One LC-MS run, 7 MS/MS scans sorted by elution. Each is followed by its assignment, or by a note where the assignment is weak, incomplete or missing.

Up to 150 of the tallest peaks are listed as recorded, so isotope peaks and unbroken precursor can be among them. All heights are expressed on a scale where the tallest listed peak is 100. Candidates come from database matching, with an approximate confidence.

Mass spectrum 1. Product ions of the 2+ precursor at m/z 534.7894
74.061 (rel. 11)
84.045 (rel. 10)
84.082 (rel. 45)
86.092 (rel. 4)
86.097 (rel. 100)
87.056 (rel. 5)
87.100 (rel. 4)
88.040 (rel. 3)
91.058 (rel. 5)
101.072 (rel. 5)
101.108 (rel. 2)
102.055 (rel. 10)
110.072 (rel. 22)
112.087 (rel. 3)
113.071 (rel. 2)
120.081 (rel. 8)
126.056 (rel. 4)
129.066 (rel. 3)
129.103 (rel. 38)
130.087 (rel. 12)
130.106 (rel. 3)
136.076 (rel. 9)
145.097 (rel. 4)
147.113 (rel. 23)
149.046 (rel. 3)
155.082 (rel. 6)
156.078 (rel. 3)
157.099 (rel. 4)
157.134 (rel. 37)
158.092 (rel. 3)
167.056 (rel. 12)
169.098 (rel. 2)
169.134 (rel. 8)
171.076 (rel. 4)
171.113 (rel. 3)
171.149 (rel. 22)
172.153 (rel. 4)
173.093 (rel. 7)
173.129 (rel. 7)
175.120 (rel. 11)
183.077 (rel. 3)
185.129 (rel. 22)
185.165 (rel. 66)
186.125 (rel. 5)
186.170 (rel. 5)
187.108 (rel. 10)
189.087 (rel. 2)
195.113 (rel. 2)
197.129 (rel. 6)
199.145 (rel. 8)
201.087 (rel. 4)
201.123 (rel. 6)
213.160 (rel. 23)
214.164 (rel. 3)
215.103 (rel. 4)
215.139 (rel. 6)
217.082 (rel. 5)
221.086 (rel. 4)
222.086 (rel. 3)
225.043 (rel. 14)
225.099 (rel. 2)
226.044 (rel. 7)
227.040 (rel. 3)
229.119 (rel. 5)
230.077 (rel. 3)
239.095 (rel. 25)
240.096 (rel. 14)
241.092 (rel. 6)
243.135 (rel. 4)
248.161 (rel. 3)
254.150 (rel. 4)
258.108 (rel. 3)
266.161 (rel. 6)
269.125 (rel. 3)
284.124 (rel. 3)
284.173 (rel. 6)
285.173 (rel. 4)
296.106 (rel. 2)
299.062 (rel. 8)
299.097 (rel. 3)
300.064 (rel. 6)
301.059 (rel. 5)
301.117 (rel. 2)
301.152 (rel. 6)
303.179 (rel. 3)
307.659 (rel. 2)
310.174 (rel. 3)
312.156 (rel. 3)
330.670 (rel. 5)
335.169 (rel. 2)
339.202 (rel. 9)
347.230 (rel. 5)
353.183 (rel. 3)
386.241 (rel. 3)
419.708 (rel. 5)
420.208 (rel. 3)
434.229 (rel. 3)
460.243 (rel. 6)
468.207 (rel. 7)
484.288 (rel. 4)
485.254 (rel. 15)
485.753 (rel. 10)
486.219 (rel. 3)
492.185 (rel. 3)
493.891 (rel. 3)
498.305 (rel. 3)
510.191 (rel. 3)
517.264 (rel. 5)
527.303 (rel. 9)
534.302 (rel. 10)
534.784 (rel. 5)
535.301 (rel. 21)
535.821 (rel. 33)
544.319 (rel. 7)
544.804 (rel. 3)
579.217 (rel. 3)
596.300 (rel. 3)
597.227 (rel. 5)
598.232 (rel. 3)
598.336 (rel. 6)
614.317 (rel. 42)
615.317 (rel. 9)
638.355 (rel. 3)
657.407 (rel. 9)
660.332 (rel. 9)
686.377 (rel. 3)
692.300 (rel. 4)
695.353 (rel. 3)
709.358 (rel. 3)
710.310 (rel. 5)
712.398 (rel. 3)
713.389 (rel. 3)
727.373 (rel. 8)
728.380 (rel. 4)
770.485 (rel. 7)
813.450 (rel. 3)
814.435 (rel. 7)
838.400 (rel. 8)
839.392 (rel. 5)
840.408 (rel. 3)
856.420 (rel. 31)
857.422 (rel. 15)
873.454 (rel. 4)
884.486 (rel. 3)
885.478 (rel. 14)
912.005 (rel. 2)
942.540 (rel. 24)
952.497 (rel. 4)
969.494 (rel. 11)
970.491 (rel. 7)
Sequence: VLEENHSIK - 99%
Peaks accounted for: immonium E-H2O at 84.045; immonium K-NH3 at 84.082; immonium L/I at 86.097; immonium N at 87.056; immonium L/I 13C at 87.100; immonium K at 101.108; immonium E at 102.055; immonium H at 110.072; y1-H2O at 129.103; y1-NH3 at 130.087; y1-H2O 13C at 130.106; y1 at 147.113; a2 at 185.165; a2 13C at 186.170; b2 at 213.160; b2 13C at 214.164; y3 at 347.230; y7-H2O^2+ at 419.708; y7-H2O^2+ 13C at 420.208; y4 at 484.288; y8^2+ at 485.254; y8^2+ 13C at 485.753; LEEN internal at 486.219; y5 at 598.336; y6-H2O at 709.358; y6 at 727.373; y6 13C at 728.380; y7-H2O at 838.400; y7-NH3 at 839.392; y7 at 856.420; y7 13C at 857.422; y8 at 969.494; y8 13C at 970.491

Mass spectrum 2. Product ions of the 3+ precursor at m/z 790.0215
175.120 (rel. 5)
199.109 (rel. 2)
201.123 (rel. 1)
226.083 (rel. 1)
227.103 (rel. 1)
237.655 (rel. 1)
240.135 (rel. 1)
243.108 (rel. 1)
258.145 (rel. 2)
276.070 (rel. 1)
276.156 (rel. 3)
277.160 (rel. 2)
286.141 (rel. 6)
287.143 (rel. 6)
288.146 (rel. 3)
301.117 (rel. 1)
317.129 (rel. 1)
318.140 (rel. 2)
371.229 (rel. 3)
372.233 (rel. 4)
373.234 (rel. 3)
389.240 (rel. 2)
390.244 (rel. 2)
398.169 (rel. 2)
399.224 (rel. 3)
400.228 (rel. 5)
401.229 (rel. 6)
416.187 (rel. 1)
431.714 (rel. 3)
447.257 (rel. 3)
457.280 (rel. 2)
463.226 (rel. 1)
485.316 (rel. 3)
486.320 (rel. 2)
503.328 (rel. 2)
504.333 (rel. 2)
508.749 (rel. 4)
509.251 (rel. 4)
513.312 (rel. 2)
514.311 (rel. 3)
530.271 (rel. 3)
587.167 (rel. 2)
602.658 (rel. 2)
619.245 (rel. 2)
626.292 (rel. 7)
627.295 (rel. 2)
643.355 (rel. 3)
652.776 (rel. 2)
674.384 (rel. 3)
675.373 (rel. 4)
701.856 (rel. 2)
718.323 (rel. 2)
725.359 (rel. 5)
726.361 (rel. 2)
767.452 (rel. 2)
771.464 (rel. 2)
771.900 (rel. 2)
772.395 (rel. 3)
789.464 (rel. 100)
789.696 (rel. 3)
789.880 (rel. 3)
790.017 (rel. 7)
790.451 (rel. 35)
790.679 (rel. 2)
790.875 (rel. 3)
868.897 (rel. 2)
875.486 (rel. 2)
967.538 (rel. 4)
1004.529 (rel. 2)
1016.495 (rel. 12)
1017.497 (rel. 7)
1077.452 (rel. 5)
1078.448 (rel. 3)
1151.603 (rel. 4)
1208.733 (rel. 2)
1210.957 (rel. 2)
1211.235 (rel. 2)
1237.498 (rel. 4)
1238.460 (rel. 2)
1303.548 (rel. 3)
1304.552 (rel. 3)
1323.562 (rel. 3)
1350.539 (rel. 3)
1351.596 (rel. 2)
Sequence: VDC[+57.0215]TRPSC[+57.0215]TC[+57.0215]LPGHVYSNSR isolated at M+2 - 90%
Peaks accounted for: y1 at 175.120; y7^2+ at 431.714; y4 at 463.226; y9^2+ at 508.749; y9^2+ 13C at 509.251; b10^2+ at 619.245; y5 at 626.292; y5 13C at 627.295; y6 at 725.359; y6 13C at 726.361; y9 at 1016.495; y9 13C at 1017.497; b9 at 1077.452; b9 13C at 1078.448; b10 at 1237.498

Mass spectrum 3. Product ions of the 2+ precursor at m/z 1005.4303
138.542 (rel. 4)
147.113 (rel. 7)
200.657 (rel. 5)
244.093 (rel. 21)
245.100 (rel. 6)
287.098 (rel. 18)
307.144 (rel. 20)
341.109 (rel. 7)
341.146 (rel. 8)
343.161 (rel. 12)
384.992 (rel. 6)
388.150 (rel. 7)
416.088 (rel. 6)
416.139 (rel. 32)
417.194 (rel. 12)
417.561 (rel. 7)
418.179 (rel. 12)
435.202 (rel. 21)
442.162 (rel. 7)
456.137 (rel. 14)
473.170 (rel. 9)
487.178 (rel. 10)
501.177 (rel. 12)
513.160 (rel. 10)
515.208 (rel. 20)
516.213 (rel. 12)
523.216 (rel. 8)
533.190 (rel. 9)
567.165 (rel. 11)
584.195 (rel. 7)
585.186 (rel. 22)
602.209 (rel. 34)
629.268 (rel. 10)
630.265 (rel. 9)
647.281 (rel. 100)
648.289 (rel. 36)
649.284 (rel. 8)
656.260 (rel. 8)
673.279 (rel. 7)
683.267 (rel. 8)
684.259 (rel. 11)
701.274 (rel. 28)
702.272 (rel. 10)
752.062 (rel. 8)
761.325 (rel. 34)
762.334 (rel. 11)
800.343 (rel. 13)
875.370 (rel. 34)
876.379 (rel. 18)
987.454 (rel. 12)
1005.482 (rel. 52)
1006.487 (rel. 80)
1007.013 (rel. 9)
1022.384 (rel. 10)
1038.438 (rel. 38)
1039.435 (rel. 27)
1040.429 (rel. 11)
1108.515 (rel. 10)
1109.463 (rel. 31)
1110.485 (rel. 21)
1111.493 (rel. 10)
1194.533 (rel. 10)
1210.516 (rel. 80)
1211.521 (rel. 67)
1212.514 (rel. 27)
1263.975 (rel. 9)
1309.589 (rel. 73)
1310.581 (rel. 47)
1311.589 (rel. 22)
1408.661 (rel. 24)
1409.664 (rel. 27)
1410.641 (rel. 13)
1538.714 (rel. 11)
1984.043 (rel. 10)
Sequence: DAN[+0.9840]GNEVVTAYNNPDQC[+57.0215]K - 90%
Peaks accounted for: y1 at 147.113; NE internal at 244.093; N[+0.9840]GN internal at 287.098; y2 at 307.144; b4-H2O at 341.109; PDQ internal at 341.146; NEV internal at 343.161; N[+0.9840]GNE internal at 416.139; y3-H2O at 417.194; y3-NH3 at 418.179; y3 at 435.202; b5-NH3 at 456.137; PDQC[+57.0215] internal at 501.177; b6-H2O at 584.195; b6-NH3 at 585.186; b6 at 602.209; y5-H2O at 629.268; y5 at 647.281; y5 13C at 648.289; a7 at 673.279; b7-H2O at 683.267; b7 at 701.274; b7 13C at 702.272; y6 at 761.325; y6 13C at 762.334; b8 at 800.343; y7 at 875.370; y7 13C at 876.379; y8 at 1038.438; y8 13C at 1039.435; y9 at 1109.463; y10 at 1210.516; y10 13C at 1211.521; y10 13C2 at 1212.514; y11 at 1309.589; y11 13C at 1310.581; y11 13C2 at 1311.589; y12 at 1408.661; y12 13C at 1409.664

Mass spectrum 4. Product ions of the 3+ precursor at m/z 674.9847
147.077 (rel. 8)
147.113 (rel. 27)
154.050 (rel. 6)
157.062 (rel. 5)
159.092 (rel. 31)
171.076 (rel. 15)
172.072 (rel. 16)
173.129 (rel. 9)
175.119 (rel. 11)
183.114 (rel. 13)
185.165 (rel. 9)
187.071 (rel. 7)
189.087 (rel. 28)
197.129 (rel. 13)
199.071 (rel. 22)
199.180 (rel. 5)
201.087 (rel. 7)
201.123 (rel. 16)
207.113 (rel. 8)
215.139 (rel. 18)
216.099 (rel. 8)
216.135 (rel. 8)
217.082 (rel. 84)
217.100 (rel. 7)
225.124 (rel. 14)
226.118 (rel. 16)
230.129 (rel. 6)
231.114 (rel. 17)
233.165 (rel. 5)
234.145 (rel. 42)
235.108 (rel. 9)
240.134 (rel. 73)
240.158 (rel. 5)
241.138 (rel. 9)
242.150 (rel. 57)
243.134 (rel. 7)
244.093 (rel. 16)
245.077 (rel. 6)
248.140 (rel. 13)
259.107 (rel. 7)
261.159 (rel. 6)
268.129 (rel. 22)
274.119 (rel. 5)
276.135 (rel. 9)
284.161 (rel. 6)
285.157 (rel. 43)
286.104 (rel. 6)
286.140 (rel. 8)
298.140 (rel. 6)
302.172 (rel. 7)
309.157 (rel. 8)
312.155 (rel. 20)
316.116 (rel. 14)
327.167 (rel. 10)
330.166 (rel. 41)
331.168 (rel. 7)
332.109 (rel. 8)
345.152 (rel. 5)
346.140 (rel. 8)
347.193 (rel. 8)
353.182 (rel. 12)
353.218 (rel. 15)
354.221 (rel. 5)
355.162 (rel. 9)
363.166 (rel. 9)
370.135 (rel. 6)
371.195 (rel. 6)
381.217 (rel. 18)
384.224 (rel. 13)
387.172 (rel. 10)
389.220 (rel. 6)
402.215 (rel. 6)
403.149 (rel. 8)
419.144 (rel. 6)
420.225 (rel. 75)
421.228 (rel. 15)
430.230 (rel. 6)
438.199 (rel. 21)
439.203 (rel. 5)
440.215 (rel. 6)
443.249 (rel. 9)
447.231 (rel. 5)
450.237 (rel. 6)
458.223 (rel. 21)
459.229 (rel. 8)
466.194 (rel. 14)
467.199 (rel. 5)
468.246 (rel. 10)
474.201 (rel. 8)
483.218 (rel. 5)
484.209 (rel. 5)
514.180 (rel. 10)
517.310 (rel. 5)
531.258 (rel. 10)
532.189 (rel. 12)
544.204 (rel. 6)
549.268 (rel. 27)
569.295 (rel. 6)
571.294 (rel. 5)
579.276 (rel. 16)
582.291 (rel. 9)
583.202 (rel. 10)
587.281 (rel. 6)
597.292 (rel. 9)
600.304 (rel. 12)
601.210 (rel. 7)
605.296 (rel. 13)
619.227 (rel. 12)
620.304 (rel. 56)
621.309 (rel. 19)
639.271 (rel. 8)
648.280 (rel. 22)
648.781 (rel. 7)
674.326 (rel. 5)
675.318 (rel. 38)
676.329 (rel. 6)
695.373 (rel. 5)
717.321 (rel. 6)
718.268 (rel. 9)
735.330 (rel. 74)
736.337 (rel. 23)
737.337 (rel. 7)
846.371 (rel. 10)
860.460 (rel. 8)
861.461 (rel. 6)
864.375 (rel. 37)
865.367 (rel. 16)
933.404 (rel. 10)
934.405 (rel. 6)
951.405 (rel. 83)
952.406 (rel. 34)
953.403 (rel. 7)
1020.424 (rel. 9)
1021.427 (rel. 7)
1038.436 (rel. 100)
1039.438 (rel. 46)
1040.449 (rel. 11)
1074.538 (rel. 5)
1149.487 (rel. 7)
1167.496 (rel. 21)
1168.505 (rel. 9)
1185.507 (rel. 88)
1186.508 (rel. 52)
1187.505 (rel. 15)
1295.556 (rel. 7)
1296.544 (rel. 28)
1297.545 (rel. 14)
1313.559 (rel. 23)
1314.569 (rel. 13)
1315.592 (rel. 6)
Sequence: no peptide assigned

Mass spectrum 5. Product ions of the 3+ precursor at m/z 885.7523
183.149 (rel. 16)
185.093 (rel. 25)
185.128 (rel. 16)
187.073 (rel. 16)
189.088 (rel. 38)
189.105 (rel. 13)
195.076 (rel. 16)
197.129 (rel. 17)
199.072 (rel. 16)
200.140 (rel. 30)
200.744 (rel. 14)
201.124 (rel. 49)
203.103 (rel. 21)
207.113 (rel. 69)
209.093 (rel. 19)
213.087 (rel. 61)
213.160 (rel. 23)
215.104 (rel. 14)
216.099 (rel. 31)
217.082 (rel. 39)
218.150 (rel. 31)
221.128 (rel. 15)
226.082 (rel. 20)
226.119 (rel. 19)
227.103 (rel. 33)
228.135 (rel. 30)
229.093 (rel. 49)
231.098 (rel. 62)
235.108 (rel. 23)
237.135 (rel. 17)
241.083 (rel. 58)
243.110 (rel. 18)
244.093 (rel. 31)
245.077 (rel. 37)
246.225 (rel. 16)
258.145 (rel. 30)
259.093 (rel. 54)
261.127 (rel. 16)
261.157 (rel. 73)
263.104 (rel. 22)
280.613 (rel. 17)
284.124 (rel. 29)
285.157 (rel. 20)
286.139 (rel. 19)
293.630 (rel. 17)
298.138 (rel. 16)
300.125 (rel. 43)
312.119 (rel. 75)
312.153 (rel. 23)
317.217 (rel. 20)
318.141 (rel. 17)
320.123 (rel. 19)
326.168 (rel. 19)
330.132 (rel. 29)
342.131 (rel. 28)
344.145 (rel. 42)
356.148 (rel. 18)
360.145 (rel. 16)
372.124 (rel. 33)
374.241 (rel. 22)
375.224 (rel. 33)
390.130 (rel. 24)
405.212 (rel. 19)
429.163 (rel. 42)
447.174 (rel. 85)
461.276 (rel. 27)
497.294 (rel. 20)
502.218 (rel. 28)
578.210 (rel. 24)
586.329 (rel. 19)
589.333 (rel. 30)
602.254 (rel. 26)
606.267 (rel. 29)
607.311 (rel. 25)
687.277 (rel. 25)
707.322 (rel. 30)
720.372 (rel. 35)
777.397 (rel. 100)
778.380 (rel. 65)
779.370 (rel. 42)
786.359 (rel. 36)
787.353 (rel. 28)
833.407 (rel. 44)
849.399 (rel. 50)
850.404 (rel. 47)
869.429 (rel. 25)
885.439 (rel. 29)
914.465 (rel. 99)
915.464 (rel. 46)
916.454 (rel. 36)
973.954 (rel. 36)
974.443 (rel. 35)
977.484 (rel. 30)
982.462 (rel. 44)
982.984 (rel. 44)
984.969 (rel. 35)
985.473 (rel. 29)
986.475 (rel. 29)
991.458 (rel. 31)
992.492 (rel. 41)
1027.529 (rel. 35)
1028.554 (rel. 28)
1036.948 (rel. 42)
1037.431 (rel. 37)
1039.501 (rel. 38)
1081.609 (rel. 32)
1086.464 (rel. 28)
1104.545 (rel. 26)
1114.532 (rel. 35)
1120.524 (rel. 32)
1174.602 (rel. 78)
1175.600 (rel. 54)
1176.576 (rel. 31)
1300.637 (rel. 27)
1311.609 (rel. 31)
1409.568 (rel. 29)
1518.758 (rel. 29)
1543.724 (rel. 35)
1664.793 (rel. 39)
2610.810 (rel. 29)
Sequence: STEEMLNNAFDEVFIHGMGASINK isolated at M+1 - 98%
Peaks accounted for: b2 at 189.088; GAS internal at 216.099; y5-NH3^2+ at 258.145; y2 at 261.157; b3-H2O at 300.125; DEV internal at 344.145; y3 at 374.241; b4-H2O at 429.163; b4 at 447.174; y4 at 461.276; b5 at 578.210; y6 at 589.333; y7 at 720.372; y8 at 777.397; y9 at 914.465; y9 13C at 915.464; y17-H2O^2+ at 916.454; y18-NH3^2+ at 973.954; y18^2+ at 982.462; y10 at 1027.529; y20^2+ at 1104.545; y11 at 1174.602; y11 13C at 1175.600; y15 at 1664.793

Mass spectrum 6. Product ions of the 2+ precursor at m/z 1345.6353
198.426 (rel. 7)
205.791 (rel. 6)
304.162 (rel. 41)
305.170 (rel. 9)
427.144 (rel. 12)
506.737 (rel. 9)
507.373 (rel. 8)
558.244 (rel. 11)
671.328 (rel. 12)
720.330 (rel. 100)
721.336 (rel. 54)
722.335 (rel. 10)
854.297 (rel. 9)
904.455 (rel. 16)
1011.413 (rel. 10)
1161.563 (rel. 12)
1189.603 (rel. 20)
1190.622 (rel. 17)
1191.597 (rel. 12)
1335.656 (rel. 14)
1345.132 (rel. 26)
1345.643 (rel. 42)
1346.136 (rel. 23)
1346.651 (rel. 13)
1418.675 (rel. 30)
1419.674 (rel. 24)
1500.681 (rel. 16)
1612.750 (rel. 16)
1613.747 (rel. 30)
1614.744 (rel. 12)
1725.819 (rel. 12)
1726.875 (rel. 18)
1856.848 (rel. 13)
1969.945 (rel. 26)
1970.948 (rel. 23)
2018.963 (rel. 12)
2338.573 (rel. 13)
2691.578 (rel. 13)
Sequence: EAEDLLEYLGHGGDWVAIPFGDER isolated at M+2 - 90%
Peaks accounted for: y2 at 304.162; b4-H2O at 427.144; b5 at 558.244; b6 at 671.328; y6 at 720.330; y6 13C at 721.336; y6 13C2 at 722.335; y8 at 904.455; y10 at 1189.603; y13 at 1418.675; y13 13C at 1419.674; y15 at 1612.750; y15 13C at 1613.747; y15 13C2 at 1614.744; y16 at 1725.819

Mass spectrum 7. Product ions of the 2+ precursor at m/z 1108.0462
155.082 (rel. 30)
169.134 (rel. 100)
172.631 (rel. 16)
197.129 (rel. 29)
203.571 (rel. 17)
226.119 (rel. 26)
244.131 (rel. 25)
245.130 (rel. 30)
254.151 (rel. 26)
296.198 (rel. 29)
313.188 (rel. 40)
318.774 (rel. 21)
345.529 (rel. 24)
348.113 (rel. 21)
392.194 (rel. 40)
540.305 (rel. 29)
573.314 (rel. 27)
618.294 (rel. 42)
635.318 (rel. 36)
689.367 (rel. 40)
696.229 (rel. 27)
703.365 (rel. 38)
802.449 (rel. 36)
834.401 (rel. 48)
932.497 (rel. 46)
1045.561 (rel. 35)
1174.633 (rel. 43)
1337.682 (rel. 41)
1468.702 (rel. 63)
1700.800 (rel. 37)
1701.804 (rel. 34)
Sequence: DKPFFPSLIEYMSSGPVVAM - 90%
Peaks accounted for: b2-H2O at 226.119; b2 at 244.131; GPV internal at 254.151; PVV internal at 296.198; a3 at 313.188; PSLIE internal at 540.305; y6 at 573.314; b5-NH3 at 618.294; b5 at 635.318; PFFPSL internal at 689.367; b8 at 932.497; b9 at 1045.561; b10 at 1174.633; b11 at 1337.682; b12 at 1468.702

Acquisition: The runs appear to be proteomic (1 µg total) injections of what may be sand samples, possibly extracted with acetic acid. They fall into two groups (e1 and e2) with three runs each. Digestion enzyme: trypsin. Frag. method: HCD.